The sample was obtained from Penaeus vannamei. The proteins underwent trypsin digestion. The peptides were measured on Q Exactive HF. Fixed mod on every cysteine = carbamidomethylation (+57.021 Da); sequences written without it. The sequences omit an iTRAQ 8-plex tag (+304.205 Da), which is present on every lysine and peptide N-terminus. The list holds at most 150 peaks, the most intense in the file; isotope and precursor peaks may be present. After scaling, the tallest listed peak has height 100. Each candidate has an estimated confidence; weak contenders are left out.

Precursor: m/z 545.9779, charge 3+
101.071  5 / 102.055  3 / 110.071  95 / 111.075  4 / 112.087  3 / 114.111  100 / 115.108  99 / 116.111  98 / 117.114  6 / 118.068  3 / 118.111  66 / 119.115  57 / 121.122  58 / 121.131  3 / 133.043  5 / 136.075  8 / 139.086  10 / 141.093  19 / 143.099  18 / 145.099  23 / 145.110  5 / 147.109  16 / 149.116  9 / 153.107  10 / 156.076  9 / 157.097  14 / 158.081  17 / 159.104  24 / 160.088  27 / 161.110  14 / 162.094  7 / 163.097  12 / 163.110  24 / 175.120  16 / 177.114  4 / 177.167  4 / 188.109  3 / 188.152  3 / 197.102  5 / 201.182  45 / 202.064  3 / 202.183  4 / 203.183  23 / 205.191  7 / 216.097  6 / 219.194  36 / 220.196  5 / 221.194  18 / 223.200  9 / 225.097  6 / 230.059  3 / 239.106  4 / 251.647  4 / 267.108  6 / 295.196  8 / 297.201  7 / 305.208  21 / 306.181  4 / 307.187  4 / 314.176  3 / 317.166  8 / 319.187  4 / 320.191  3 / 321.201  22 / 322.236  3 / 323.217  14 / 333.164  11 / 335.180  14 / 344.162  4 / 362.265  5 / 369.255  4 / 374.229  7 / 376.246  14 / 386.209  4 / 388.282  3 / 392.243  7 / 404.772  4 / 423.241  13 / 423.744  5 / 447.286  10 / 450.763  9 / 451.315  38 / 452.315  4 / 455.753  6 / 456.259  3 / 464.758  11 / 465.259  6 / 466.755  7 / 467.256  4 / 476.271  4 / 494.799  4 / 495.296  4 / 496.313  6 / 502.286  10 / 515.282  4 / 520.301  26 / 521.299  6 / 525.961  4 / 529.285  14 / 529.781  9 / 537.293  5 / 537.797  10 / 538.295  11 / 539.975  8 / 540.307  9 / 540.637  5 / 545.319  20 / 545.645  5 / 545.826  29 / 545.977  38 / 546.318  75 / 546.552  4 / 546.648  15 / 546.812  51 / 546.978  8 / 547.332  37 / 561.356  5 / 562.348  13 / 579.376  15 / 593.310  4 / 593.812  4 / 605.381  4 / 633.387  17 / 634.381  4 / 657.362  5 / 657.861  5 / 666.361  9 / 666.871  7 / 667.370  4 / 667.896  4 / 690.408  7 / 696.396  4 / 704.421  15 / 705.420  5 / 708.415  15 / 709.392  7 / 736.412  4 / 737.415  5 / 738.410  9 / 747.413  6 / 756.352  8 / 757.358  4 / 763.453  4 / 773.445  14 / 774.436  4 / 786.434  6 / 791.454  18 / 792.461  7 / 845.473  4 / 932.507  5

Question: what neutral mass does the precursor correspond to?
M = (m/z − 1.00728) × 3 = 1634.912 Da.

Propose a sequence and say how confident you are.
1) SQIASHEQK: 99%

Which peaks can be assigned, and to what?
114.111: reporter, 115.108: reporter, 116.111: reporter, 110.071: imm H, 118.111: reporter, 121.122: reporter, 119.115: reporter, 451.315: y1, 545.977: p³⁺, 520.301: b2, 791.454: b5, 633.387: b3, 708.415: y3, 704.421: b4, 579.376: y2, 773.445: b5-H2O, 529.285: b7²⁺, 423.241: y4²⁺, 562.348: y2-NH3, 464.758: b6²⁺, 502.286: b2-H2O, 540.307: p-NH3³⁺, 539.975: p-H2O³⁺, 792.461: b5 isotope, 392.243: b1, 466.755: y5²⁺, 690.408: y3-H2O, 455.753: b6-H2O²⁺, 465.259: b6²⁺ isotope, 117.114: reporter, 423.744: y4²⁺ isotope, 932.507: y5, 540.637: p-NH3³⁺ isotope, 101.071: imm Q, 705.420: b4 isotope, 452.315: y1 isotope, 593.310: b8²⁺, 111.075: imm H isotope, 467.256: y5²⁺ isotope, 845.473: y4, 593.812: b8²⁺ isotope, 763.453: a5, 774.436: b5-NH3, 102.055: imm E, 456.259: b6-H2O²⁺ isotope